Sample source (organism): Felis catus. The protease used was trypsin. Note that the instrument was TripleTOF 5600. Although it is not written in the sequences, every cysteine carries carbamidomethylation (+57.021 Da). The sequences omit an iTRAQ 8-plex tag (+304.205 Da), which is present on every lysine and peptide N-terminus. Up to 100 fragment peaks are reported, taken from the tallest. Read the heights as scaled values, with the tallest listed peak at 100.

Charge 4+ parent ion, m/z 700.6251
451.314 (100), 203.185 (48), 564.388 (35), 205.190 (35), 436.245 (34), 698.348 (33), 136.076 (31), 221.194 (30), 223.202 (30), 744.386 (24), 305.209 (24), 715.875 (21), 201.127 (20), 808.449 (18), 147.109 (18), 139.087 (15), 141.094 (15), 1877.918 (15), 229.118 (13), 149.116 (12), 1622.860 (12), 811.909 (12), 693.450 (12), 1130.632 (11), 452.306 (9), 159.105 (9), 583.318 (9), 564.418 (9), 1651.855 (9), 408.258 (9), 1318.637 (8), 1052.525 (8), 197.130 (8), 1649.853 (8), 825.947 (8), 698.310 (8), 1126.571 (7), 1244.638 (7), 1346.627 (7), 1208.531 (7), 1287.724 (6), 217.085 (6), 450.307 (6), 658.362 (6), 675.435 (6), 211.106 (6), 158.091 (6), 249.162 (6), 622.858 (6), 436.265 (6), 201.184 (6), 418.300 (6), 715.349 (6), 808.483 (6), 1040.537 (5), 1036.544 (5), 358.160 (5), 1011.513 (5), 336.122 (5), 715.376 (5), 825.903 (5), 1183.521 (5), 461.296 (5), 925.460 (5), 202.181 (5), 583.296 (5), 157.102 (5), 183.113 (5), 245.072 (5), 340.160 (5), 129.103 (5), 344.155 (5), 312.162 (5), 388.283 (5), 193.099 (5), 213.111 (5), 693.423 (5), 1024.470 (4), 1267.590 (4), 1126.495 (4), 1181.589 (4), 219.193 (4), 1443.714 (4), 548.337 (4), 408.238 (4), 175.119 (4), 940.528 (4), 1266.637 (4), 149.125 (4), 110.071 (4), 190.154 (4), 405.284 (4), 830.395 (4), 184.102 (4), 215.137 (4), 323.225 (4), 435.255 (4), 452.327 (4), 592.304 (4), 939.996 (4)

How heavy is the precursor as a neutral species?
From (m/z − 1.00728) × 4 we get 2798.471 Da.

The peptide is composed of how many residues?
Its length is 16 residues.

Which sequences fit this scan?
MFDKNADGYIDLDELK (very high, 99%)

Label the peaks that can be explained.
[(451.314, "y1"), (564.388, "y2"), (693.450, "y3"), (808.483, "y4"), (436.245, "b1"), (583.318, "b2"), (698.348, "b3"), (1130.632, "b4"), (622.858, "b5²⁺"), (658.362, "b6²⁺"), (715.875, "b7²⁺"), (744.386, "b8²⁺"), (825.903, "b9²⁺"), (939.996, "b11²⁺"), (675.435, "y3-H2O"), (1651.855, "y12-H2O"), (408.258, "a1"), (358.160, "int. LDE"), (136.076, "immonium Y"), (305.209, "intact tag")]